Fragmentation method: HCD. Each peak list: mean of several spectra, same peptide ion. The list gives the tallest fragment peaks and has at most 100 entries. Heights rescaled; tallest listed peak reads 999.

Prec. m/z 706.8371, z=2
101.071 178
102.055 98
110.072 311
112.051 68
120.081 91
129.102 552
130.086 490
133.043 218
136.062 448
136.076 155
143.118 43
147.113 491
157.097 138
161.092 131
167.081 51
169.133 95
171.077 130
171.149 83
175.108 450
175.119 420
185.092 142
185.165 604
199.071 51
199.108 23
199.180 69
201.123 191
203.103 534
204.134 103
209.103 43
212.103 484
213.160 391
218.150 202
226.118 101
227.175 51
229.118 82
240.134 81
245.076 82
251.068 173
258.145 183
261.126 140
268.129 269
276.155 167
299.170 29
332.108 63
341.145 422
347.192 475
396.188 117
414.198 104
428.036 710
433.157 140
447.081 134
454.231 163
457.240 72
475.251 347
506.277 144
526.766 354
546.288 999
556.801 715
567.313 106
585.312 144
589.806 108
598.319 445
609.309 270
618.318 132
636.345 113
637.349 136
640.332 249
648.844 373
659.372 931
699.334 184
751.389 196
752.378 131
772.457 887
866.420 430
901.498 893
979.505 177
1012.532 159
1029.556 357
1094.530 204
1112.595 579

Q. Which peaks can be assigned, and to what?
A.
101.071 imm Q
102.055 imm E
129.102 y1-H2O
130.086 y1-NH3
147.113 y1
175.108 a2
185.092 b2-H2O
199.180 internal-LL-CO
203.103 b2
227.175 internal-LL
258.145 y2-H2O
276.155 y2
347.192 y3
414.198 b4-H3PO4
457.240 y4-H2O
475.251 y4
506.277 y9-H2O++
546.288 y5
556.801 y10-H3PO4++
659.372 y6
772.457 y7
901.498 y8
1012.532 y9-NH3
1029.556 y9
1112.595 y10-H3PO4

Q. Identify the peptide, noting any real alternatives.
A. TTT(ph)QELLAQAEK
Probability correct: 0.95

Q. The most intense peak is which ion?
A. Peak at m/z 546.288, assigned y5: the last 5 residues (AQAEK), charge 1+.

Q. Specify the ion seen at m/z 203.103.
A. You are looking at b2 at m/z 203.103, which corresponds to the first 2 residues (TT), charge 1+.

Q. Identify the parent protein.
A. Zinc uptake regulation protein (zur, P0AC51), residues 4 to 15.